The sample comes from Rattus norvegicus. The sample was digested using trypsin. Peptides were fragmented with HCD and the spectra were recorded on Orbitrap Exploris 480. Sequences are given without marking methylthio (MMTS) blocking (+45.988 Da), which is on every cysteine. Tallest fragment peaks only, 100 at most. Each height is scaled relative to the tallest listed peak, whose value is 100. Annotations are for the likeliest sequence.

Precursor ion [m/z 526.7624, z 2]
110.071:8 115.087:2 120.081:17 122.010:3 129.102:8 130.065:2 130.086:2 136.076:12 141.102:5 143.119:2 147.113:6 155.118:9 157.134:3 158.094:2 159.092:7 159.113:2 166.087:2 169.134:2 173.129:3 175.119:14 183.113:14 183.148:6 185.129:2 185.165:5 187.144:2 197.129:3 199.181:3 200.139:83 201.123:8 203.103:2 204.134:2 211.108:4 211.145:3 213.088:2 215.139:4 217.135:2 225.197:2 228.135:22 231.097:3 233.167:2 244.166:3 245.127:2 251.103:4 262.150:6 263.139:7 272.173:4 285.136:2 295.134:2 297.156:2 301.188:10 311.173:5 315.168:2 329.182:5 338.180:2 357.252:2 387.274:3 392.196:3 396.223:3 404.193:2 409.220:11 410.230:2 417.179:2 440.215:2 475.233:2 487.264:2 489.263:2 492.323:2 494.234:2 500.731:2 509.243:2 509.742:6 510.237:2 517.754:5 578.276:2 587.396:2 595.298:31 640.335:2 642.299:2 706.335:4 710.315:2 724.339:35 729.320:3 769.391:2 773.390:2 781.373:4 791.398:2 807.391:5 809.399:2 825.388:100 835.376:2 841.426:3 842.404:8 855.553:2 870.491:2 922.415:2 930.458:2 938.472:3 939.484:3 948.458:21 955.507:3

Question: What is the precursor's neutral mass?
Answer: 1051.510 Da, from (m/z − 1.00728) × 2.

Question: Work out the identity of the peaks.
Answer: 120.081 is Imm-F; 158.094 is y_1-NH3; 159.092 is Imm-W; 175.119 is y_1; 187.144 is int LT-CO; 197.129 is int LT-H2O; 200.139 is a_2; 203.103 is int TE-CO; 211.108 is b_2-NH3; 213.088 is int TE-H2O; 215.139 is int LT; 228.135 is b_2; 231.097 is int TE; 245.127 is y_2-NH3; 262.150 is y_2; 301.188 is a_3; 311.173 is b_3-H2O; 329.182 is b_3; 392.196 is y_3-NH3; 404.193 is y_6-H2O²⁺; 409.220 is y_3; 417.179 is int TEW; 440.215 is b_4-H2O; 517.754 is precursor-H2O²⁺; 578.276 is y_4-NH3; 595.298 is y_4; 706.335 is y_5-H2O; 724.339 is y_5; 825.388 is y_6; 938.472 is y_7; 939.484 is y_7 isotope

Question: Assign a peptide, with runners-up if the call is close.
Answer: NLTEWFSR
Confidence: 0.99

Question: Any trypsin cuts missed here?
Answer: Count: 0.

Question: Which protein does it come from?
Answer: NLR family member X1 (Nlrx1, Q5FVQ8), residues 83 to 90.